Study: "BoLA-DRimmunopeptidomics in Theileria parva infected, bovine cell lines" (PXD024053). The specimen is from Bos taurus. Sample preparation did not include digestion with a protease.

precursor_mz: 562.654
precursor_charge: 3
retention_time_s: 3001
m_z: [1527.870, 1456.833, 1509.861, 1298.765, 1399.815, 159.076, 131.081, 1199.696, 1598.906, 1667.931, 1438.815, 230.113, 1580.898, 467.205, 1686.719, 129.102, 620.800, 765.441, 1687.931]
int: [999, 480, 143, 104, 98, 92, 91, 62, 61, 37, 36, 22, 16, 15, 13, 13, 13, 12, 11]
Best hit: SAAGTVAQIIRRKWE, probability 90%
Chemical formula: C74H124N24O21; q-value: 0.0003; Neutral mass: 1684.940 Da; Order taken from the database: A7-E15
Annotation:
ion	m/z
a2	131.081
b2	159.076
b3	230.113
y9	1199.696
y10	1298.765
y11	1399.815
y12-18	1438.815
y12	1456.833
y13-18	1509.861
y13	1527.870
y14-18	1580.898
y14	1598.906